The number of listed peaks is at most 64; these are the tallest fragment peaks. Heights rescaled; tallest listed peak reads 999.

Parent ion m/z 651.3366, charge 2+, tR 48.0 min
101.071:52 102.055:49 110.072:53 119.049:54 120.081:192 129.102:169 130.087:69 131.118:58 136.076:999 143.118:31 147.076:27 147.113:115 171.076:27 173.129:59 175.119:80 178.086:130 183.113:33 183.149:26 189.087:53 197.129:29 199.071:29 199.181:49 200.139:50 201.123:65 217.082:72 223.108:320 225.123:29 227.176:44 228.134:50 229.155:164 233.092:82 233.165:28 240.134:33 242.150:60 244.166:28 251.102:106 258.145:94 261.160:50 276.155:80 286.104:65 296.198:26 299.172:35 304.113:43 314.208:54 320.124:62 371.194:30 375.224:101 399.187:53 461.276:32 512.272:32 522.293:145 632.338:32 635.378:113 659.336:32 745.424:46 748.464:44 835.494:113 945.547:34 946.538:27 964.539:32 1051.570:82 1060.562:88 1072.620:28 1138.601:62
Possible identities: {"YSSESILFVEK": "confident"}
Modified residues: none; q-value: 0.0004; Neutral mass: 1300.659 Da
Peak labels:
  147.113 y1 +K
  276.155 y2 +E
  375.224 y3 +V
  522.293 y4 +F
  635.378 y5 +L
  748.464 y6 +I
  835.494 y7 +S
  964.539 y8 +E
  1051.570 y9 +S
  1138.601 y10 +S
  251.102 b2 +YS
  129.102 y1-H2O
  130.087 y1-NH3
  258.145 y2-H2O
  946.538 y8-H2O
  233.092 b2-H2O
  320.124 b3-H2O
  223.108 a2
  173.129 internal-SI-CO
  183.113 internal-SI-H2O
  189.087 internal-SE-CO
  199.071 internal-SE-H2O
  199.181 internal-IL-CO
  201.123 internal-SI
  217.082 internal-SE
  227.176 internal-IL
  233.165 internal-LF-CO
  261.160 internal-LF
  286.104 internal-SSE-H2O
  296.198 internal-SIL-H2O
  304.113 internal-SSE
  314.208 internal-SIL
  461.276 internal-SILF
  102.055 immonium E
  120.081 immonium F
  136.076 immonium Y

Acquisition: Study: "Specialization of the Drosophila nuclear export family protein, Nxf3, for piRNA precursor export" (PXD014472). The sample was taken from Drosophila melanogaster. The study asks how piRNA precursors from dual-strand clusters in Drosophila ovaries are exported from the nucleus, and identifies Bootlegger and Nxf3 as required factors. Nxf3 was immunoprecipitated from wild-type ovaries and its co-purifying proteins were identified by mass spectrometry. Sample conditions: strain: w1118; material: ovary; genotype: wild type (control); time: 3-5 days old; treatment: Nxf3 immunoprecipitation; extract: anti-Nxf3 immunoprecipitate, on-bead trypsin digest. Enzyme: trypsin. Instrument: Q Exactive HF (fragmentation by HCD).